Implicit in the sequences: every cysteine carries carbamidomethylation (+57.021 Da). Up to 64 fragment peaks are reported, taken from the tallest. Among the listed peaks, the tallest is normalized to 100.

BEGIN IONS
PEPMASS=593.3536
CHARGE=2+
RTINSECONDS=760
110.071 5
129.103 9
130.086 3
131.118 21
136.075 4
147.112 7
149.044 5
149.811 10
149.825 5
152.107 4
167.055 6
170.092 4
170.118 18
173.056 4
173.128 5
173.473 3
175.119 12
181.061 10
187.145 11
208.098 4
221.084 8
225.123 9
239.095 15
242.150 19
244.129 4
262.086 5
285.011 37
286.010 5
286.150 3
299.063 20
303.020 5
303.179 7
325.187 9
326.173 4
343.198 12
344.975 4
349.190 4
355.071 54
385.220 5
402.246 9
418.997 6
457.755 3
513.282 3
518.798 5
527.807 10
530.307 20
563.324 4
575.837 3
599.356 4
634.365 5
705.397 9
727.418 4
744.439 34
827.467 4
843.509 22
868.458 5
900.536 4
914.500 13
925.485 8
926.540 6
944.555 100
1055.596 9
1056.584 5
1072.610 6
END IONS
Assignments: 944.555 y7, 744.439 y5, 843.509 y6, 530.307 y4, 242.150 b2, 175.119 y1, 343.198 b3, 527.807 y8-H2O++, 402.246 y3, 1055.596 y8-NH3, 225.123 b2-NH3, 325.187 b3-H2O, 303.179 y2, 1072.610 y8, 926.540 y7-H2O, 385.220 y3-NH3, 326.173 b3-NH3, 727.418 y5-NH3, 513.282 y4-NH3, 286.150 y2-NH3
Likeliest peptide: IQTVK(hib)QVQR
Certainty: good
Molecular formula: C51H92N16O16
Calculated mass: 1184.6877 Da
Precursor mass error: +4.2 ppm
From protein: Latexin (Lxn, P70202)
Organism: Mus musculus
Neutral mass: 1184.693 Da
Order taken from the database: none

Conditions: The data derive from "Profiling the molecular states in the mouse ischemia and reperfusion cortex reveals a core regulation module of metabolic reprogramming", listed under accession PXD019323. Organism: Mus musculus. The study examines how lactate accumulating during the ischemia stage of ischemic stroke affects brain injury through protein lysine lactylation. Label-free proteome and lactylproteome profiling compared mouse ischemic cortex from sham mice, mice after 6 h ischemia, and mice after 1.5 h ischemia plus 24 h reperfusion, with three replicates per group. The digesting enzyme was trypsin. Recorded with HCD fragmentation (instrument: Q Exactive Plus).